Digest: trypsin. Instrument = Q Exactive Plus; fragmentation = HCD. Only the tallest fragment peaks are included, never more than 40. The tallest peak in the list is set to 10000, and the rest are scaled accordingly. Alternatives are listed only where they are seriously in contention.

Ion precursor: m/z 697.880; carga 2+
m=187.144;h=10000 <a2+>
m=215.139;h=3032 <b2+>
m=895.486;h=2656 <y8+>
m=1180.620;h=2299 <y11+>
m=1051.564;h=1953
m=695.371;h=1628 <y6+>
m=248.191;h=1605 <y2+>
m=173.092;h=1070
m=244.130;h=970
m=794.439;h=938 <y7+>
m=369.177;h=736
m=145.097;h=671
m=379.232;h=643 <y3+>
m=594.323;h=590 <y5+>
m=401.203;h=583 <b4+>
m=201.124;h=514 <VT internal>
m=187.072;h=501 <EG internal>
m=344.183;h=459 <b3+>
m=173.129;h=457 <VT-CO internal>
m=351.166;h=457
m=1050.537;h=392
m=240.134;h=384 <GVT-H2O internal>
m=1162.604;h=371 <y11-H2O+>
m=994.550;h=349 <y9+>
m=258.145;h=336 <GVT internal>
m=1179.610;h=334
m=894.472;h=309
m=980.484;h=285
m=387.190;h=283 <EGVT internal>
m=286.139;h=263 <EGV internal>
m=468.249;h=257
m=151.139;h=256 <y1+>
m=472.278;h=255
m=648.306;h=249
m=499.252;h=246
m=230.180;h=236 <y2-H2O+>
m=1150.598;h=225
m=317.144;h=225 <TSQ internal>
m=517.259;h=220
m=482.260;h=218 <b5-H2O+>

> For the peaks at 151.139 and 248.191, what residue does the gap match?
A gap of 97.052 fits proline (P), residue mass 97.053.

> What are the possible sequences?
#1 TIEGVTVTSQMPK(+4.03) | 99%

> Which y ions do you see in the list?
y1, y2, y3, y5, y6, y7, y8, y9 and y11.

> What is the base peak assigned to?
You are looking at a2+ at m/z 187.144, which corresponds to the first 2 residues (TI), charge 1+, minus CO.

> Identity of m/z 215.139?
Peak m/z 215.139 -> b2+: the first 2 residues (TI), charge 1+.

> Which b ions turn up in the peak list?
b2, b3 and b4.